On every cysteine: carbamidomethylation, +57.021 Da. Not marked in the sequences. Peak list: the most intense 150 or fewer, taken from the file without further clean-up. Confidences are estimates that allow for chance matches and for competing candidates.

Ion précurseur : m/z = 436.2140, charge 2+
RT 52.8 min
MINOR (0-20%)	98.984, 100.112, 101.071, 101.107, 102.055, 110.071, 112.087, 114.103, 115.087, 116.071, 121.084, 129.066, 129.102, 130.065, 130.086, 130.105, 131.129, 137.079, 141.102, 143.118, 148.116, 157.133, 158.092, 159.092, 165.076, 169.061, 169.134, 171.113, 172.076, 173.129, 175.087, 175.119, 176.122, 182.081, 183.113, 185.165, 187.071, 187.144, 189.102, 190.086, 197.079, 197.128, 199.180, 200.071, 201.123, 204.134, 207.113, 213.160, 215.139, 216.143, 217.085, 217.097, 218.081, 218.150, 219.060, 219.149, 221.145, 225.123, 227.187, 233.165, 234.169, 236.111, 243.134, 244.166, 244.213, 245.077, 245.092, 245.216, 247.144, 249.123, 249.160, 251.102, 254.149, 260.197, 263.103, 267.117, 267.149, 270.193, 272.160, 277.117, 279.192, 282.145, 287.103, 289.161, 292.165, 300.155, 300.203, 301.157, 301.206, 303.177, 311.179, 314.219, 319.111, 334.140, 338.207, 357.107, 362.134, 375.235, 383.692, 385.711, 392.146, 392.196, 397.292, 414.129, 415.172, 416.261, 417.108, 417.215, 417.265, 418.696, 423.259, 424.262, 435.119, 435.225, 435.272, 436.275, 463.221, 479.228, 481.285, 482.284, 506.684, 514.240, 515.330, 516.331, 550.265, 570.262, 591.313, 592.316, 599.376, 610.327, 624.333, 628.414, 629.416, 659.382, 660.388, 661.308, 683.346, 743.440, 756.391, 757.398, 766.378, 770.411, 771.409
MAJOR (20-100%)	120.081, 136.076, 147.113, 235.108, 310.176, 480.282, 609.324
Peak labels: K immonium = 101.107 | E immonium = 102.055 | F immonium = 120.081 | F immonium iso1 = 121.084 | y1-H2O+ = 129.102 | y1-NH3+ = 130.086 | y1-H2O+ iso1 = 130.105 | Y immonium = 136.076 | Y immonium iso1 = 137.079 | int. GL-CO = 143.118 | y1+ = 147.113 | y1+ iso1 = 148.116 | int. EG-H2O = 169.061 | int. GL = 171.113 | int. EG = 187.071 | a2+ = 235.108 | a2+ iso1 = 236.111 | b2-H2O+ = 245.092 | int. FE-CO = 249.123 | b2+ = 263.103 | int. FE = 277.117 | int. EGL-H2O = 282.145 | y2-H2O+ = 292.165 | int. EGL = 300.155 | int. EGL iso1 = 301.157 | y2+ = 310.176 | y2+ iso1 = 311.179 | int. FEG = 334.140 | b3+ = 392.146 | y3+ = 423.259 | y3+ iso1 = 424.262 | int. EGLY = 463.221 | y4+ = 480.282 | y4+ iso1 = 481.285 | y4+ iso2 = 482.284 | y5-H2O+ = 591.313 | y5-H2O+ iso1 = 592.316 | y5+ = 609.324 | y5+ iso1 = 610.327 | y6+ = 756.391 | y6+ iso1 = 757.398
Best candidate: DFEGLYK (confidence 99%)
Elemental formula: C41H58N8O13
Error: +1.3 ppm
Bond coverage: 6 of 6
Source protein: Leucine-rich repeat containing protein (EHI_119950, C4M989)
Species: Entamoeba histolytica

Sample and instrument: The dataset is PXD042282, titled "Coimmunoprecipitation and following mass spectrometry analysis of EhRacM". Sampled organism(s): Entamoeba histolytica HM-1:IMSS. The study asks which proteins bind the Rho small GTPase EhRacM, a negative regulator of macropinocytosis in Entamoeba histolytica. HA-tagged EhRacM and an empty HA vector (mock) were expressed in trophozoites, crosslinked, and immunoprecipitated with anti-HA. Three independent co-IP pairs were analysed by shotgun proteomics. Conditions of this sample: strain: HM-1:IMSS; material: trophozoites; genotype: empty vector (pEhEx-HA mock); treatment: DSP crosslinking; medium: BIS medium; extract: anti-HA co-immunoprecipitation eluate. Peptides were generated by digestion with trypsin. The experiment used Orbitrap Fusion Lumos as its mass spectrometer.